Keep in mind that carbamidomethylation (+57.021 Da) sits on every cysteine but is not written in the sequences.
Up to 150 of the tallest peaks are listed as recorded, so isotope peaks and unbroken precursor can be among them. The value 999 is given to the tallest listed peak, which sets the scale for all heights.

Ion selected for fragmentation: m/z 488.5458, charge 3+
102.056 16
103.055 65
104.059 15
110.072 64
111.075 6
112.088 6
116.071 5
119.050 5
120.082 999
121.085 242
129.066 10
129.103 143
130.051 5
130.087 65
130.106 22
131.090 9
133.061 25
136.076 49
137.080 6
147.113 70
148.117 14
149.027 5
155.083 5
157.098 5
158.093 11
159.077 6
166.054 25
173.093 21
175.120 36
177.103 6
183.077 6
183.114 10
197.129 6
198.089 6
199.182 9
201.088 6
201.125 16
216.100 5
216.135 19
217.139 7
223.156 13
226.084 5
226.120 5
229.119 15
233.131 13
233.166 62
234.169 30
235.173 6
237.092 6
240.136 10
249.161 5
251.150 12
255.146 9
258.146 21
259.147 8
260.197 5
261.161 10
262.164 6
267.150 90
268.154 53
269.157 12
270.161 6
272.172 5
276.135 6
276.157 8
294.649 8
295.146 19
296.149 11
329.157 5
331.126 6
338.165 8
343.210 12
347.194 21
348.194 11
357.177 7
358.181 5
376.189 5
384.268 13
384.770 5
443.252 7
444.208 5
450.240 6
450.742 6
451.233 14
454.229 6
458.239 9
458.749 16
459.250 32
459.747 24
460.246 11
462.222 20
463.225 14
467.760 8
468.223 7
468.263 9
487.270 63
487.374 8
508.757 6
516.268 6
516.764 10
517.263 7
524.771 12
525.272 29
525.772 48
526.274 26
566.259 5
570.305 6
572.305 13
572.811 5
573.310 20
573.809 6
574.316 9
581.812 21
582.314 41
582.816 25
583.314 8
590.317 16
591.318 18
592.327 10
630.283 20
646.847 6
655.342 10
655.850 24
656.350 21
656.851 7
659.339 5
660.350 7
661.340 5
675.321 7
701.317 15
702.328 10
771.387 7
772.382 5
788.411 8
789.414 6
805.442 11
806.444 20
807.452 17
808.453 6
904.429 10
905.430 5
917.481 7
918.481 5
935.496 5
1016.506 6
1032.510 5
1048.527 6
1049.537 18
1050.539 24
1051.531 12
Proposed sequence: unidentified
Precursor neutral mass: 1462.616 Da

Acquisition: The sample originates from Homo sapiens. Conditions of this sample: strain: HEK293T; material: mitochondrial lysate pull-down; treatment: bait: TRAP1 ΔStrap (hyperactive ATPase). The digesting enzyme was trypsin. Measured on Q Exactive (HCD).